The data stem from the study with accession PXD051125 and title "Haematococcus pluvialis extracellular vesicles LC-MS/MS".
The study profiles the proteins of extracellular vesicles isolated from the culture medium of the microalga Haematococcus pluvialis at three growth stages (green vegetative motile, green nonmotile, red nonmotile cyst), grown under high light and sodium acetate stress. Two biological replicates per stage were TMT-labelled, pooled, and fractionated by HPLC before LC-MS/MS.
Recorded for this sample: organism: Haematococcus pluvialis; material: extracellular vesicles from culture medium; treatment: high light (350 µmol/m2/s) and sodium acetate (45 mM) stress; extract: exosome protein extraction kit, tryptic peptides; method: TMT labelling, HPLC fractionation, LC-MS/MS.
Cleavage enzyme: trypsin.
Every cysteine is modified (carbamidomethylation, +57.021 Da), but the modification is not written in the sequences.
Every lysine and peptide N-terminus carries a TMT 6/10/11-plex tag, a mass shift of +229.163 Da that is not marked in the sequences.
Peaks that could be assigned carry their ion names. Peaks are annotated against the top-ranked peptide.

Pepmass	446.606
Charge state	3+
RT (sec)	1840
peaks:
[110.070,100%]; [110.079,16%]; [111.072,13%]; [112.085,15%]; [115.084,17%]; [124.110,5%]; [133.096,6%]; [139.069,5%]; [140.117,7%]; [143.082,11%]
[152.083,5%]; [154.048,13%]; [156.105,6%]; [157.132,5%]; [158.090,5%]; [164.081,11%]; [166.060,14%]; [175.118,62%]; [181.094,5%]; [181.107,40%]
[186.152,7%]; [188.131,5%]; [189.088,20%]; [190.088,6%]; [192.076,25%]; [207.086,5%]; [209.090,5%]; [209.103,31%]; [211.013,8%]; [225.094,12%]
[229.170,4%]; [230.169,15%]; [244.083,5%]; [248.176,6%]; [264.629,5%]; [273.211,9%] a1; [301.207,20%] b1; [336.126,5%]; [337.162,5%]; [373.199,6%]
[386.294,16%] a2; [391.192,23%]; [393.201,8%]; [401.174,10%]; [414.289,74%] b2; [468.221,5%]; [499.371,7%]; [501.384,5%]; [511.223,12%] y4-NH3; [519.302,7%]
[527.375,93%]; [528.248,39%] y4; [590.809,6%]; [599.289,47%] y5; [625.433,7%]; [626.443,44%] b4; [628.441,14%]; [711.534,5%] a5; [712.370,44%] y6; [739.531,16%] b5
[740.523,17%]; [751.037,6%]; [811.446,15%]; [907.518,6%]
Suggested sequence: ALVLIAFAQY [90%]
Mods: only the fixed ones; Theoretical neutral mass: 1336.7958 Da; Observed mass: 1336.796 Da; Cleavage: one end was not made by the enzyme; Order not fixed by the main ion series: V3-L4, F7-Y10